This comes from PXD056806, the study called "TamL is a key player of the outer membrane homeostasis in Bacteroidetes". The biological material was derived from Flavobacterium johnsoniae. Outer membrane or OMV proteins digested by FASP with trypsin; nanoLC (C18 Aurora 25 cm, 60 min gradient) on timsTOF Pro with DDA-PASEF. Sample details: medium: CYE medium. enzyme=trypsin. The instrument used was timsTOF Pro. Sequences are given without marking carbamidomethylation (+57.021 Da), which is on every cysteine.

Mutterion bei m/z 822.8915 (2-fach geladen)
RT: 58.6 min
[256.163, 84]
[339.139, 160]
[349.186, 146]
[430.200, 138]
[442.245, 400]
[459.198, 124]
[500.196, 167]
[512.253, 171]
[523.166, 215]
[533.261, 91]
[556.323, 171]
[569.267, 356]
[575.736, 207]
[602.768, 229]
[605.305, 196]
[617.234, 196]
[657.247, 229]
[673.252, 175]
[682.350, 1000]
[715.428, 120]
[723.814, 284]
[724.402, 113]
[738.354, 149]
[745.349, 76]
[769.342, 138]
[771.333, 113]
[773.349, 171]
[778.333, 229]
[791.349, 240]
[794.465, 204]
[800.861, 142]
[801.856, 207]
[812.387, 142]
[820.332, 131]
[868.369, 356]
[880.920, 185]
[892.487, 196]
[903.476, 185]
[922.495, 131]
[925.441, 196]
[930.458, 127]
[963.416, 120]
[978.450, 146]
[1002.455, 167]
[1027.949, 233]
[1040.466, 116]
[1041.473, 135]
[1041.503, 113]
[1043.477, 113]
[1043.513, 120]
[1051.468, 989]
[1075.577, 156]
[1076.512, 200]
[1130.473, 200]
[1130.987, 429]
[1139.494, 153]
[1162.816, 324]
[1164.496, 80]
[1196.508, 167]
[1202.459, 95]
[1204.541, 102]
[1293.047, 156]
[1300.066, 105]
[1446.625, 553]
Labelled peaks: 349.186 (y3 +SSR), 512.253 (y4 +Y), 569.267 (y5 +G), 682.350 (y6 +I), 925.441 (y8 +NE), 1040.466 (y9 +D), 1446.625 (y12 +GWY), 723.814 (y12²⁺), 773.349 (y13²⁺ +V), 256.163 (b3 +VVG), 442.245 (b4 +W), 605.305 (b5 +Y), 963.416 (b8 +DNE), 1076.512 (b9 +I), 1041.473 (y9 13C)
Candidate: VVGWYDNEIGYSSR
Match probability: 0.99
Modified residues: none
Calculated monoisotopic mass: 1643.7580 Da
Error: +6.4 ppm
Share of listed intensity explained: 31%
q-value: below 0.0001
Neutral mass: 1643.768 Da
Residues whose order the peaks leave open: N7-E8, S12-R14